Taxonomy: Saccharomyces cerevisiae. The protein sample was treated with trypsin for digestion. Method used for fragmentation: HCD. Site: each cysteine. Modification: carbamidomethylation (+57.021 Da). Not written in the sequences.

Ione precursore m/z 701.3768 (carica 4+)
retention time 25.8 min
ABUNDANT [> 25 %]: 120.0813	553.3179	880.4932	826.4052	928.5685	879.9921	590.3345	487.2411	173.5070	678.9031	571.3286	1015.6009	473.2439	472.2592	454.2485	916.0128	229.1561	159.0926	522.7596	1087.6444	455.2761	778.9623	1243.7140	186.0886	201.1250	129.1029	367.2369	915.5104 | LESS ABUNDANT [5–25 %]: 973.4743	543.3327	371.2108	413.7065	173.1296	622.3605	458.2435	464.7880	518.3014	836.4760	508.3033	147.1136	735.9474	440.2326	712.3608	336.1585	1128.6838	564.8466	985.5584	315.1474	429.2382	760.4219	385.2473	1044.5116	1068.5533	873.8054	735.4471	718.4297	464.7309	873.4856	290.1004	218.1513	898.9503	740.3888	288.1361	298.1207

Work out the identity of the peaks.
120.0813,F immonium
129.1029,y1-H2O+
147.1136,y1+
186.0886,b2+
201.1250,y2-NH3+
218.1513,y2+
290.1004,int. SDS
413.7065,b7++
429.2382,int. DSLL
455.2761,b4+
464.7880,y8++
487.2411,b8++
508.3033,y9++
522.7596,b9++
564.8466,y10++
590.3345,y5+
622.3605,y11++
678.9031,y12++
712.3608,b6+
718.4297,y6+
735.4471,y13++
735.9474,y13++ isotope
778.9623,y14++
826.4052,b7+
836.4760,y15++
879.9921,y16++
880.4932,y16++ isotope
915.5104,y17++
916.0128,y17++ isotope
928.5685,y8+
973.4743,b8+
1015.6009,y9+
1044.5116,b9+
1128.6838,y10+
1243.7140,y11+

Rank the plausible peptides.
ANLRPCNFASDSLLDLSPIKPQFAK
Estimated confidence: 0.99

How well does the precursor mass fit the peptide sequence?
Taking 701.3706 as the calculated m/z, the error equals +8.8 ppm.

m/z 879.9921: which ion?
Assignment for m/z 879.9921: y16++, i.e. the last 16 residues (SDSLLDLSPIKPQFAK), charge 2+.